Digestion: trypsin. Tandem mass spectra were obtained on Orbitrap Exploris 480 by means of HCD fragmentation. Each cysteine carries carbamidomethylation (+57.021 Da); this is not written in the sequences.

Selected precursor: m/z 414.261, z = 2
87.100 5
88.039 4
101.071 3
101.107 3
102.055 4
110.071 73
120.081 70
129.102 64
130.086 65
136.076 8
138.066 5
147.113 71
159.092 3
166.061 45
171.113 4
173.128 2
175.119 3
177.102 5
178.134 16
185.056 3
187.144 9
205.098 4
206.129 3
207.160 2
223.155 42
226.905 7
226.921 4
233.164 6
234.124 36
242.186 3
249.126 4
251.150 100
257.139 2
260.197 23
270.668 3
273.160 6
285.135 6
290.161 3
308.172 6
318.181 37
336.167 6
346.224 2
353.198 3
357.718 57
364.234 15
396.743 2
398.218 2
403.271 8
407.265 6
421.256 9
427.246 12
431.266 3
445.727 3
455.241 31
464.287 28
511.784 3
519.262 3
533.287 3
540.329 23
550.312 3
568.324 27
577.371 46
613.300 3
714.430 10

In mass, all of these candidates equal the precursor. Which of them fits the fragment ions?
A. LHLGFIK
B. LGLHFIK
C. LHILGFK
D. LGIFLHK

Option A. The number of matched b and y ions is 11 for A, 8 for B, 7 for C and 5 for D.

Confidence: 99%
Fragment annotation:
- 147.113: y(1)
- 260.197: y(2)
- 407.265: y(3)
- 464.287: y(4)
- 577.371: y(5)
- 714.430: y(6)
- 357.718: y(6)(2+)
- 251.150: b(2)
- 364.234: b(3)
- 421.256: b(4)
- 568.324: b(5)
- 129.102: y(1)-H2O
- 130.086: y(1)-NH3
- 242.186: y(2)-H2O
- 346.224: b(3)-H2O
- 550.312: b(5)-H2O
- 223.155: a(2)
- 540.329: a(5)
- 171.113: internal-LG
- 177.102: internal-GF-CO
- 205.098: internal-GF
- 308.172: internal-HLG
- 318.181: internal-LGF
- 431.266: internal-LGFI
- 455.241: internal-HLGF
- 101.107: K immonium
- 110.071: H immonium
- 120.081: F immonium